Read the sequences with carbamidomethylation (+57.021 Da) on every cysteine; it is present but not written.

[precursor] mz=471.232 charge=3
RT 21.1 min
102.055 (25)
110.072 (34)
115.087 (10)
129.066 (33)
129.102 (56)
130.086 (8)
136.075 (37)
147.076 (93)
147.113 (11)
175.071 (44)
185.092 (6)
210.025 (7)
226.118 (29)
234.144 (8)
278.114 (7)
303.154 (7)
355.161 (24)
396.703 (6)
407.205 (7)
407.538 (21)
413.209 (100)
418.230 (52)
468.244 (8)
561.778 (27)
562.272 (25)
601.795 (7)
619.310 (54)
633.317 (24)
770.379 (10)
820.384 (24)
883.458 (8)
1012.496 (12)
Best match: SSPQEIHSQPSSK
P(correct): 0.99
Cleavages seen: 8 of 12 | Precursor neutral mass: 1410.674 Da | Order not fixed by the main ion series: P3-Q4, S8-Q9, P10-S11
Fragment assignments: y1 at 147.113, y2 at 234.144, y4 at 418.230, y6 at 633.317, y7 at 770.379, y8 at 883.458, y9 at 1012.496, y11++ at 619.310, y11+++ at 413.209, b2 at 175.071, y1-H2O at 129.102, y1-NH3 at 130.086, y10-H2O++ at 561.778, y10-NH3++ at 562.272, a2 at 147.076, internal SP at 185.092, internal PQ at 226.118, internal PQE at 355.161, internal PQEI at 468.244, imm(E) at 102.055, imm(H) at 110.072

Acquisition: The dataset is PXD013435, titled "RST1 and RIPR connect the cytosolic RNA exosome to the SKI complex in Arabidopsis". Species: Arabidopsis thaliana. Sample conditions: strain: Col-0; material: flower buds. The digestion used trypsin. What were the spectra measured on? Q Exactive.